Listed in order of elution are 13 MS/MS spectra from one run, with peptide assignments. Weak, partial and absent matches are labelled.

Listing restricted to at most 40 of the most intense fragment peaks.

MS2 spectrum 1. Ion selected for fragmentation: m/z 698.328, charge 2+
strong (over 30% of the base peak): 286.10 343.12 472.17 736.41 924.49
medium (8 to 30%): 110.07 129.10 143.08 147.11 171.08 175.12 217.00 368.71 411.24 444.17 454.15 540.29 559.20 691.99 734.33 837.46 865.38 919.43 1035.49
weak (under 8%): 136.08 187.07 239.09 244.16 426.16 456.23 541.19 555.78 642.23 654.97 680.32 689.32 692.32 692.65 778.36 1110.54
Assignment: [+26.0157]-SGDGESTPVEHVR (probable)
Modified residues: an acetaldehyde adduct on the N-terminus; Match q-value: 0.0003; Observed mass: 1394.641 Da; Order not fixed by the main ion series: S1-G2, P8-V9, H11-V12
Fragment ions: y1+ at 175.12, y3+ at 411.24, y4+ at 540.29, y6+ at 736.41, y6++ at 368.71, y7+ at 837.46, y8+ at 924.49, y10++ at 555.78, b2+ at 171.08, b3+ at 286.10, b4+ at 343.12, b5+ at 472.17, b6+ at 559.20, b5-H2O+ at 454.15, b6-H2O+ at 541.19, b7-H2O+ at 642.23, a2+ at 143.08, a5+ at 444.17, precursor-H2O++ at 689.32, GE internal at 187.07, immonium H at 110.07

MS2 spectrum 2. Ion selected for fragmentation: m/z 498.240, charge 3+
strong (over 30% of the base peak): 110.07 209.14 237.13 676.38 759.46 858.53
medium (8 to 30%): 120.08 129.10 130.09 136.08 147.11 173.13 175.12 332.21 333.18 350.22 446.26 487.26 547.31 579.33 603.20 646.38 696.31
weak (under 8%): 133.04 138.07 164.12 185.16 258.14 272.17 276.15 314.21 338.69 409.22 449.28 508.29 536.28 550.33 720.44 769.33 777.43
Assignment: C[+57.0215]M[+15.9949]ASHLTPAVYAR (likely); or C[+57.0215]MASH[+15.9949]LTPAVYAR (unlikely)
Observed mass: 1491.698 Da
Fragment ions (top candidate): y1+ at 175.12, y3+ at 409.22, y4+ at 508.29, y5+ at 579.33, y6+ at 676.38, y6++ at 338.69, y7+ at 777.43, b5+ at 603.20, a1+ at 133.04, immonium H at 110.07, immonium Y at 136.08

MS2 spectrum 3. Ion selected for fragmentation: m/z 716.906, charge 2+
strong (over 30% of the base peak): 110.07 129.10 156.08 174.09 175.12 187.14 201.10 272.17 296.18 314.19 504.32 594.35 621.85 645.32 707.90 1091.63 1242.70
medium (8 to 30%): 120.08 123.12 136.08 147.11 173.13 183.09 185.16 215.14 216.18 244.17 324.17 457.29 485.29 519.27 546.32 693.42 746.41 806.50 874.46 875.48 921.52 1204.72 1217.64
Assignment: [+42.0106]-WIGLDLVHGKPR (probable)
Modified residues: acetylation on the N-terminus; Formula: C67H105N19O16; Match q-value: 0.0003; Observed mass: 1431.797 Da; Order not fixed by the main ion series: G3-L4, G9-K10
Fragment ions: y1+ at 175.12, y2+ at 272.17, y4+ at 457.29, y5+ at 594.35, y6+ at 693.42, y7+ at 806.50, y8+ at 921.52, y10+ at 1091.63, y10++ at 546.32, y11+ at 1204.72, b2-H2O+ at 324.17, a1+ at 201.10, a2+ at 314.19, precursor-H2O++ at 707.90, immonium H at 110.07

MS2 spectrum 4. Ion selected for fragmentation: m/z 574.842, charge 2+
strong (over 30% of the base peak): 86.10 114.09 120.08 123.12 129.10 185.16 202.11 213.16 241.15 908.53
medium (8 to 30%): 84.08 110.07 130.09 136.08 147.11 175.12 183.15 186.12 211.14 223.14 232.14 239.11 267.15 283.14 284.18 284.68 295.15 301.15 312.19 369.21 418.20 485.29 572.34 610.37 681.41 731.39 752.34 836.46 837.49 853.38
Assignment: [+42.0106]-VVAGVAAALAHK (likely)
Observed mass: 1147.669 Da
Fragment ions: y1+ at 147.11, y7+ at 681.41, y9+ at 837.49, y10+ at 908.53, b2+ at 241.15, b3+ at 312.19, b4+ at 369.21, y1-H2O+ at 129.10, y1-NH3+ at 130.09, b2-H2O+ at 223.14, a1+ at 114.09, a2+ at 213.16, immonium K-NH3 at 84.08, immonium L/I at 86.10, immonium H at 110.07

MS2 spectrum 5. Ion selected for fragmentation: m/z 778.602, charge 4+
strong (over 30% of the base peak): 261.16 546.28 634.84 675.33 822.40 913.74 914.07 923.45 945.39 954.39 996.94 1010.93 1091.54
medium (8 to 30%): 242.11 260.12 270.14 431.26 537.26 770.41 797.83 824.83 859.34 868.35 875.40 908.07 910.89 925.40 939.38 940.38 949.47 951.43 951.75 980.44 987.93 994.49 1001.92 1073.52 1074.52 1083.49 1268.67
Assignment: unassigned
Observed mass: 3110.379 Da

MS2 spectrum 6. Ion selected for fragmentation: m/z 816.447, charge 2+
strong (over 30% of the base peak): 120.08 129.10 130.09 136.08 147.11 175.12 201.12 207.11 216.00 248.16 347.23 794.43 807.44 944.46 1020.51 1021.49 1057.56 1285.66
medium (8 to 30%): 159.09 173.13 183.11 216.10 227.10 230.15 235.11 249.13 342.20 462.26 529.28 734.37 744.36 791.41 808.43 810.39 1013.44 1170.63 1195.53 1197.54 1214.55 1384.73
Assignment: [+42.0106]-TSDRLETVILDVTK (possible)
Observed mass: 1630.879 Da
Fragment ions: y1+ at 147.11, y2+ at 248.16, y3+ at 347.23, y4+ at 462.26, b6+ at 744.36, b8+ at 944.46, b9+ at 1057.56, b9++ at 529.28, b10+ at 1170.63, b11+ at 1285.66, b12+ at 1384.73, y1-H2O+ at 129.10, y1-NH3+ at 130.09, y2-H2O+ at 230.15, precursor-H2O++ at 807.44, TV-CO internal at 173.13, TV-H2O internal at 183.11, TV internal at 201.12, ILD internal at 342.20

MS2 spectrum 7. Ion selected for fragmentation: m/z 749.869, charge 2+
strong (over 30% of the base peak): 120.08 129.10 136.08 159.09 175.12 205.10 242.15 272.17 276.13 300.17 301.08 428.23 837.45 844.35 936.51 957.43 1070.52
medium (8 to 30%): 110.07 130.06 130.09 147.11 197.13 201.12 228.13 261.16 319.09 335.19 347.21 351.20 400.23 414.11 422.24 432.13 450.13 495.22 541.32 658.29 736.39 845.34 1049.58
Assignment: [+42.0106]-EM[+15.9949]MLVTSGAVAFGK (probable)
Modified residues: acetylation on the N-terminus and oxidation on M2; Formula: C65H107N15O21S2; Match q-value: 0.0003; Observed mass: 1497.723 Da; Order not fixed by the main ion series: E1-M2, S7-V10, F12-G13
Fragment ions: y1+ at 147.11, y3+ at 351.20, y4+ at 422.24, y8+ at 736.39, y9+ at 837.45, y10+ at 936.51, y11+ at 1049.58, b2+ at 319.09, b3+ at 450.13, y1-H2O+ at 129.10, y1-NH3+ at 130.09, b2-H2O+ at 301.08, b3-H2O+ at 432.13, GAV internal at 228.13, AVA internal at 242.15, AFG internal at 276.13, immonium F at 120.08

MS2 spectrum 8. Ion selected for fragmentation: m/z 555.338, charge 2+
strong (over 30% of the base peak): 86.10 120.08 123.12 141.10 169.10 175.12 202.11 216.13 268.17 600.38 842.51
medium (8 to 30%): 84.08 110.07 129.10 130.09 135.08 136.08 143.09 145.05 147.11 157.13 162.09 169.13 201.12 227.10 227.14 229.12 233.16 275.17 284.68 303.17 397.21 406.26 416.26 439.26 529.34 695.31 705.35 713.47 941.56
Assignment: [+26.0157]-AAVELALLGAR (probable)
Modified residues: an acetaldehyde adduct on the N-terminus; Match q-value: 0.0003; Observed mass: 1108.661 Da; Order not fixed by the main ion series: A1-A2, G9-A10
Fragment ions: y1+ at 175.12, y3+ at 303.17, y4+ at 416.26, y5+ at 529.34, y6+ at 600.38, y7+ at 713.47, y8+ at 842.51, y9+ at 941.56, b2+ at 169.10, b3+ at 268.17, b4+ at 397.21, a2+ at 141.10, VE-CO internal at 201.12, VE internal at 229.12, immonium L/I at 86.10

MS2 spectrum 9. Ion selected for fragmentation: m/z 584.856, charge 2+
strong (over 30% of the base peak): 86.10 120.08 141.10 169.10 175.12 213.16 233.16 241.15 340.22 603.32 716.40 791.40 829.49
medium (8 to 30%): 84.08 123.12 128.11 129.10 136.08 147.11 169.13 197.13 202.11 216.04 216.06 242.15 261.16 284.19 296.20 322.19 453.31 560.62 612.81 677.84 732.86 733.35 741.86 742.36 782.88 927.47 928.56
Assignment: [+26.0157]-TLVLIGASGVGR (unlikely)
Observed mass: 1167.697 Da
Fragment ions: y1+ at 175.12, y7+ at 603.32, y8+ at 716.40, y9+ at 829.49, y10+ at 928.56, b2+ at 241.15, b3+ at 340.22, b4+ at 453.31, a2+ at 213.16, IGA internal at 242.15, immonium L/I at 86.10

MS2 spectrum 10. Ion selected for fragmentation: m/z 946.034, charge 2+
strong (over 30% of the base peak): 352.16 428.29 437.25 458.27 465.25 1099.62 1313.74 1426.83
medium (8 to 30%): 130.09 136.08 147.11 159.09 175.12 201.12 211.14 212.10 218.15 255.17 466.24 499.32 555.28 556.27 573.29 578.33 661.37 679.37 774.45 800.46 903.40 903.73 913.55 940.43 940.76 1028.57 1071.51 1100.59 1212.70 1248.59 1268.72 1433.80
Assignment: [+26.0157]-GGPNIITLADIVKDPVSR (probable)
Modified residues: an acetaldehyde adduct on the N-terminus; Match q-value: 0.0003; Observed mass: 1890.053 Da; Order not fixed by the main ion series: G1-N4, V12-K13, P15-S17
Fragment ions: y1+ at 175.12, y4+ at 458.27, y5+ at 573.29, y7+ at 800.46, y8+ at 913.55, y9+ at 1028.57, y10+ at 1099.62, y11+ at 1212.70, y12+ at 1313.74, y13+ at 1426.83, b4+ at 352.16, b5+ at 465.25, b6+ at 578.33, b7+ at 679.37, b14+ at 1433.80, y5-NH3+ at 556.27, b7-H2O+ at 661.37, b8-H2O+ at 774.45, a5+ at 437.25, PN internal at 212.10

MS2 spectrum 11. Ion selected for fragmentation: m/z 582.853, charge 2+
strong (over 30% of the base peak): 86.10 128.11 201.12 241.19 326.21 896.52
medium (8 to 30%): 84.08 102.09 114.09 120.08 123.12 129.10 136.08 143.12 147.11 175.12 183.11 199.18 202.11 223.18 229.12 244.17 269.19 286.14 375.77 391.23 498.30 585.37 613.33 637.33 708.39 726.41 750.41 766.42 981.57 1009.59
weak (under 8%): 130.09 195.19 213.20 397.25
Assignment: [+42.0106]-ILGLLDTHLK (probable)
Modified residues: acetylation on the N-terminus; Formula: C54H93N13O15; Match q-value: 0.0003; Observed mass: 1163.691 Da; Order not fixed by the main ion series: H8-L9
Fragment ions: y1+ at 147.11, y3+ at 397.25, y4+ at 498.30, y5+ at 613.33, y6+ at 726.41, y8+ at 896.52, y9+ at 1009.59, b2+ at 269.19, b3+ at 326.21, y1-H2O+ at 129.10, y1-NH3+ at 130.09, a1+ at 128.11, a2+ at 241.19, LD-CO internal at 201.12, LD internal at 229.12, immonium K-NH3 at 84.08, immonium L/I at 86.10

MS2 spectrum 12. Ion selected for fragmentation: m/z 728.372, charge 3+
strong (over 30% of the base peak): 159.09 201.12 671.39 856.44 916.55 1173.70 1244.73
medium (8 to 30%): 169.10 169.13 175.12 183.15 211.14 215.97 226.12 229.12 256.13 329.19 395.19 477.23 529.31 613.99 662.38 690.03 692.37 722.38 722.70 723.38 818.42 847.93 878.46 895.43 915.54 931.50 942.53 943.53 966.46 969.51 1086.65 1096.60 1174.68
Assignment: DLDKPFLLPVESVYSIPGR plus a calcium ion in place of two protons (+37.947 Da), site not determined (possible)
Observed mass: 2182.094 Da
Fragment ions: y1+ at 175.12, y3+ at 329.19, y5+ at 529.31, y6+ at 692.37, y8+ at 878.46, y15++ at 856.44, y16+++ at 613.99, y18+++ at 690.03, b2+ at 229.12, b8+ at 942.53, y15-NH3++ at 847.93, a2+ at 201.12, precursor-H2O+++ at 722.38, precursor-NH3+++ at 722.70

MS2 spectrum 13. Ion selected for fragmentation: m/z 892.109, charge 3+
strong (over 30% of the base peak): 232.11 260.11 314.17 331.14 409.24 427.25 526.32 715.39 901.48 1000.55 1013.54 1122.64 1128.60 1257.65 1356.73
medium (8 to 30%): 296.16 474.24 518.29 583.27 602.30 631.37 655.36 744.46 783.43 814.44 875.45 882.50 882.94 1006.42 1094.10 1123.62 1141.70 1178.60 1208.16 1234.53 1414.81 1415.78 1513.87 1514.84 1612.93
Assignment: unassigned
Observed mass: 2673.305 Da

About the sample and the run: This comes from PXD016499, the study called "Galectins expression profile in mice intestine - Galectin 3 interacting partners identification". Organism: Mus musculus. Sample details: strain: C57BL/6; material: jejunum enterocytes. The proteins were cleaved with trypsin. Precursor fragmentation: HCD.